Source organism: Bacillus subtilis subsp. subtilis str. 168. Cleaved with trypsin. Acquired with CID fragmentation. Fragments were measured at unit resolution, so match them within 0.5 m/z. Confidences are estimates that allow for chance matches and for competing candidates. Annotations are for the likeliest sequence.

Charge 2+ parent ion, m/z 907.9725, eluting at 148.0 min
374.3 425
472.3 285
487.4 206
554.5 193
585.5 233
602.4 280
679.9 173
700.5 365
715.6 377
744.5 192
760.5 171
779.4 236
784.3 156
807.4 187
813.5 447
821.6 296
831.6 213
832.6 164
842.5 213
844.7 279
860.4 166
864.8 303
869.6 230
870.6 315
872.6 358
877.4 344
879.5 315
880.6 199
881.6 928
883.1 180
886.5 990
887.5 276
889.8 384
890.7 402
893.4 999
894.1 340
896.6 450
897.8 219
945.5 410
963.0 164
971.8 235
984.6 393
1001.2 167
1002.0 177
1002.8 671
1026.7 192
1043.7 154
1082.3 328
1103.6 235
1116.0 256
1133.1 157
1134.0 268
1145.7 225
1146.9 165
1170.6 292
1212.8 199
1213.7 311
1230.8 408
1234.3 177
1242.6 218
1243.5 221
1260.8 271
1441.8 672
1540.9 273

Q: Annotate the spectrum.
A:
| m/z | ion |
|---|---|
| 1441.8 | b13 |
| 1002.8 | y9 |
| 813.5 | b7 |
| 374.3 | y3 |
| 945.5 | y8 |
| 1230.8 | y11 |
| 715.6 | y6 |
| 700.5 | b6 |
| 870.6 | b8 |
| 1213.7 | b11 |
| 472.3 | b4 |
| 602.4 | y5 |
| 844.7 | y7 |
| 1540.9 | b14 |
| 971.8 | b9 |
| 585.5 | b5 |
| 842.5 | a8 |
| 487.4 | y4 |
| 1212.8 | y11-H2O |

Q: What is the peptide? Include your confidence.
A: (+43.01)-EGEIIDLGTELDIVQK, probability 0.90

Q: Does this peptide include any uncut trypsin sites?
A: No.